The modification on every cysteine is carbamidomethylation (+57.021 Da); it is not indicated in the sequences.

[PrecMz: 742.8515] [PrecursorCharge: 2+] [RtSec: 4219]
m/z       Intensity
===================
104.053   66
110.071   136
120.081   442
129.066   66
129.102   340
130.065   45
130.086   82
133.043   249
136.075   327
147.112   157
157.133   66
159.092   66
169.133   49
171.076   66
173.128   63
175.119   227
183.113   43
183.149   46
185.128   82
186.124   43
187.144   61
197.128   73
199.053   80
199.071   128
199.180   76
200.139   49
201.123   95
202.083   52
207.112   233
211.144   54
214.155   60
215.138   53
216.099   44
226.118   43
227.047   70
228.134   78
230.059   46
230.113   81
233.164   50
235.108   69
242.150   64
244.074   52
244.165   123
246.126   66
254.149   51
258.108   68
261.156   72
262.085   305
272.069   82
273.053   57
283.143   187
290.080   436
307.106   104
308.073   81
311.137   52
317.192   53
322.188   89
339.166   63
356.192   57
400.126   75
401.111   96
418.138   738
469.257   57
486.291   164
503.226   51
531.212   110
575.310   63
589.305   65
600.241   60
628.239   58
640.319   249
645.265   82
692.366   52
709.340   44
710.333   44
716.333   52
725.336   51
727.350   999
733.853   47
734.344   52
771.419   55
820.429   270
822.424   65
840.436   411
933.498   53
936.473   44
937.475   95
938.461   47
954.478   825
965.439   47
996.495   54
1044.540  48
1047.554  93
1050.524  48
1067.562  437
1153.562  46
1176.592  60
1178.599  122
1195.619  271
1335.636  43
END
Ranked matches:
- CEQLNISGNFFR - 0.99
Mods: only the fixed ones; Elemental formula: C64H97N19O20S; Monoisotopic mass: 1483.6878 Da; Error: +0.4 ppm; Intensity explained: 57%; Observed mass: 1483.688 Da; Order not fixed by the main ion series: C1-E2, G8-N9
Assigned peaks:
- 120.081: immonium F
- 133.043: a1
- 173.128: int(IS-28)
- 175.119: y1
- 183.113: int(IS-18)
- 200.139: int(LN-28)
- 201.123: int(IS)
- 214.155: int(QL-28)
- 228.134: int(LN)
- 230.113: int(EQ-28)
- 242.150: int(QL)
- 258.108: int(EQ)
- 262.085: a2
- 272.069: b2-18
- 290.080: b2
- 322.188: y2
- 356.192: int(QLN)
- 400.126: b3-18
- 401.111: b3-17
- 418.138: b3
- 469.257: y3
- 589.305: y10-18^2
- 628.239: b5-17
- 640.319: y5
- 645.265: b5
- 709.340: y6-18
- 727.350: y6
- 822.424: y7-18
- 840.436: y7
- 936.473: y8-18
- 954.478: y8
- 1067.562: y9
- 1178.599: y10-17
- 1195.619: y10

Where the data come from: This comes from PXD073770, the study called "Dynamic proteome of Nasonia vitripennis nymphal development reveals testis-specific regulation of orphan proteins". The sample was sourced from Nasonia vitripennis. Cleavage enzyme: trypsin. These spectra were measured on Q Exactive HF.